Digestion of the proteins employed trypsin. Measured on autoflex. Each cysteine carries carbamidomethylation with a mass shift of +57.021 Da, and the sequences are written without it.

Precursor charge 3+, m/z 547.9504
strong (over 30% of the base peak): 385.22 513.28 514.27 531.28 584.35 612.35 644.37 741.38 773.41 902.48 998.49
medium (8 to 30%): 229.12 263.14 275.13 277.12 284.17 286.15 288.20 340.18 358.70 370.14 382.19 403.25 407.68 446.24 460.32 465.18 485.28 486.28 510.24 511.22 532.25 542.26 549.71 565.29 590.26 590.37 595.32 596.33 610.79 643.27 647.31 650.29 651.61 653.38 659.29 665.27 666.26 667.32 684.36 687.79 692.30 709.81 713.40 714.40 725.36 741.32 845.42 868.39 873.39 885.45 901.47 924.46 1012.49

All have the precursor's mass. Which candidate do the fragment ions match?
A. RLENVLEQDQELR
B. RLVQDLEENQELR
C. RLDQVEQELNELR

Answer: C

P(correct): 99%
Assignments:
- 288.20: y2+
- 385.22: b3+
- 485.28: a4+
- 513.28: b4+
- 531.28: y4+
- 565.29: y9++
- 584.35: a5+
- 595.32: b5-NH3+
- 612.35: b5+
- 644.37: y5+
- 725.36: b12-H2O++
- 741.38: b6+
- 773.41: y6+
- 901.47: y7+
- 998.49: b8+
- 1012.49: y8-H2O+